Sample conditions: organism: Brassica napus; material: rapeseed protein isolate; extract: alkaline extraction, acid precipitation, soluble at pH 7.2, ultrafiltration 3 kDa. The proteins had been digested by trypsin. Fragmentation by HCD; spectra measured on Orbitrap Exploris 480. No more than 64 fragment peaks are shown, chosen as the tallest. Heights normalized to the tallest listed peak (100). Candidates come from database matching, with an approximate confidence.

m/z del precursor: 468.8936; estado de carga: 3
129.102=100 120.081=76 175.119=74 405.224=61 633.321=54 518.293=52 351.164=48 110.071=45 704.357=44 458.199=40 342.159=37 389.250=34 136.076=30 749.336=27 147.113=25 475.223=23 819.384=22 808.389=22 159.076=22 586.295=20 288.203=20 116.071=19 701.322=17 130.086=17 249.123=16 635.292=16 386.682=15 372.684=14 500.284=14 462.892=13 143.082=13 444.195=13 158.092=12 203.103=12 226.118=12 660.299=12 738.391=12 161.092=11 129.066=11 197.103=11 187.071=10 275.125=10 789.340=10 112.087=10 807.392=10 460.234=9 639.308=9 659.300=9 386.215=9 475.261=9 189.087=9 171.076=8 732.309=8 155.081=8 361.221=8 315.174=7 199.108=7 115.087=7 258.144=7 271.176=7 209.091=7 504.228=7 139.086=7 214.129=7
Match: GREDKDADETLR
Chance of being right: 0.99
Molecular formula: C55H93N19O24; Theoretical neutral mass: 1403.6641 Da; Precursor mass error: -3.6 ppm; Cleavages seen: 9 of 11
Assignments: y1 175.119, y2 288.203, y3 389.250, y4 518.293, y5 633.321, y6 704.357, y7 819.384, b2 214.129, b4 458.199, b5 586.295, b6 701.322, b6^2 351.164, b7^2 386.682, b8^2 444.195, y1-NH3 158.092, y2-NH3 271.176, y4-H2O 500.284, b2-NH3 197.103, b6-H2O^2 342.159, a3 315.174, precursor-H2O^3 462.892, internal-DA-CO 159.076, internal-DA 187.071, imm R-NH3 112.087